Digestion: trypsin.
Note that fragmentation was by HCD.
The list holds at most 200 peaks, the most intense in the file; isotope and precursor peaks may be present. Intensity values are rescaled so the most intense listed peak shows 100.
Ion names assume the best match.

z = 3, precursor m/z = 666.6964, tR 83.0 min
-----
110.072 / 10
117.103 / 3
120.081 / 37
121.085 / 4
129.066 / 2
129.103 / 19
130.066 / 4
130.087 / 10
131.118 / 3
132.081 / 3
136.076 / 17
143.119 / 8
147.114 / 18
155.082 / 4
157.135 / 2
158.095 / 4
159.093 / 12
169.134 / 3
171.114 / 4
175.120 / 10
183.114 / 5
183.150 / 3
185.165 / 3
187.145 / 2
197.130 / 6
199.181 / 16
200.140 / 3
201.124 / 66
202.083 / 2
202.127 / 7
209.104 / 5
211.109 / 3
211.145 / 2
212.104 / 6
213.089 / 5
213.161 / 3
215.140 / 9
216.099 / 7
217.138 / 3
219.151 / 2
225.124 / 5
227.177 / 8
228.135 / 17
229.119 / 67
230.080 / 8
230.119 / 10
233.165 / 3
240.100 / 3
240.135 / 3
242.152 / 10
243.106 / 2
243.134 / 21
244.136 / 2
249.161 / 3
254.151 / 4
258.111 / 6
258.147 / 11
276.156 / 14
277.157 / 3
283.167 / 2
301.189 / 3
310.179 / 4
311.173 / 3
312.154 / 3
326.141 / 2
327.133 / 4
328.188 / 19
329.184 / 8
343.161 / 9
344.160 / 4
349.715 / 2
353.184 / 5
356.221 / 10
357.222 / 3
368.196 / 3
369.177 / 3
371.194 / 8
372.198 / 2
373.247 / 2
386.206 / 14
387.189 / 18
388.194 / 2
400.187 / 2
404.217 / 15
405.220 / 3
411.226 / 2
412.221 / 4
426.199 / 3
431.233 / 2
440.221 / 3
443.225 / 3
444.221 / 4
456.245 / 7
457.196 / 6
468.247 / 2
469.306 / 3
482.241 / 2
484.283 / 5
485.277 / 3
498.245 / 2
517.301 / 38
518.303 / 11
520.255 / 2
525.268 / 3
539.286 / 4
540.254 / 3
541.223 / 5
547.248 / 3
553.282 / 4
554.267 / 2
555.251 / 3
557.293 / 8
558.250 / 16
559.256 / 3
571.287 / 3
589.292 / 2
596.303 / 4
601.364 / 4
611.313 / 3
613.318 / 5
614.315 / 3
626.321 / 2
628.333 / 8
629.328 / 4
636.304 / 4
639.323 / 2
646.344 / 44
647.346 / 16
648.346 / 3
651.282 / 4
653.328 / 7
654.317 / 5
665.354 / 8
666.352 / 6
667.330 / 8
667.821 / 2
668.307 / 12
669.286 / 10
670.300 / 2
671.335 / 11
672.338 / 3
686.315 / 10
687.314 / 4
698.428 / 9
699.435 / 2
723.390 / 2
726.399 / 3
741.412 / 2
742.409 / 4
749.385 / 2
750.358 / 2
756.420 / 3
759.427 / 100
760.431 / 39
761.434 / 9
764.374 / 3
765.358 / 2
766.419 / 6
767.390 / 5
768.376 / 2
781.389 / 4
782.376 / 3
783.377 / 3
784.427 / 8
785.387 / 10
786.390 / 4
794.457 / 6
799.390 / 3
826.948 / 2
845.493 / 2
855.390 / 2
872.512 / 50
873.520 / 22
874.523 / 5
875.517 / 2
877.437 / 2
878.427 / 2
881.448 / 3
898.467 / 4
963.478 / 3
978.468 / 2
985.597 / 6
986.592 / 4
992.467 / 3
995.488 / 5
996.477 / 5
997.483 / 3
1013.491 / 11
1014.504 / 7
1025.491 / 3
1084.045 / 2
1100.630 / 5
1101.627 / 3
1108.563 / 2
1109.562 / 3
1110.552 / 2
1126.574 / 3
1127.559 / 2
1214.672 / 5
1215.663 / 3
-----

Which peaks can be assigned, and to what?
{"147.114": "y1", "276.156": "y2", "404.217": "y3", "517.301": "y4", "646.344": "y5", "759.427": "y6", "872.512": "y7", "985.597": "y8", "1100.630": "y9", "1214.672": "y10", "229.119": "b2", "328.188": "b3", "456.245": "b4", "557.293": "b5", "671.335": "b7", "784.427": "b8", "898.467": "b9", "1013.491": "b10", "1126.574": "b11", "129.103": "y1-H2O", "130.087": "y1-NH3", "258.147": "y2-H2O", "130.066": "y2-NH3++", "386.206": "y3-H2O", "387.189": "y3-NH3", "628.333": "y5-H2O", "741.412": "y6-H2O", "742.409": "y6-NH3", "826.948": "y15-H2O++", "211.109": "b2-H2O", "310.179": "b3-H2O", "539.286": "b5-H2O", "596.303": "b6-H2O", "653.328": "b7-H2O", "654.317": "b7-NH3", "766.419": "b8-H2O", "767.390": "b8-NH3", "881.448": "b9-NH3", "995.488": "b10-H2O", "996.477": "b10-NH3", "1108.563": "b11-H2O", "1109.562": "b11-NH3", "201.124": "a2", "143.119": "GL-CO internal", "171.114": "GL internal", "185.165": "LV-CO internal", "199.181": "LI-CO internal", "200.140": "VQ-CO internal", "202.083": "ND-CO internal", "213.161": "LV internal", "215.140": "LE-CO internal", "216.099": "TGG internal", "225.124": "LE-H2O internal", "227.177": "LI internal", "228.135": "VQ internal", "230.080": "ND internal", "240.100": "QE-H2O internal", "242.152": "LQ internal", "243.134": "LE internal", "258.111": "QE internal", "311.173": "VQT-H2O internal", "329.184": "VQT internal", "343.161": "LND internal", "344.160": "QTGG internal", "353.184": "ELQ-H2O internal", "356.221": "ILE internal", "371.194": "ELQ internal", "400.187": "GLND internal", "469.306": "LILE internal", "202.127": "a2 iso1", "244.136": "LE internal iso1", "277.157": "y2 iso1", "357.222": "ILE internal iso1", "372.198": "ELQ internal iso1", "388.194": "y3-NH3 iso1", "405.220": "y3 iso1", "518.303": "y4 iso1", "647.346": "y5 iso1", "648.346": "y5 iso2", "672.338": "b7 iso1", "760.431": "y6 iso1", "761.434": "y6 iso2", "873.520": "y7 iso1", "874.523": "y7 iso2", "986.592": "y8 iso1", "997.483": "b10-NH3 iso1", "1101.627": "y9 iso1"}

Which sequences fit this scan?
DLVQTGGLNDLILELQEK (confidence 0.99)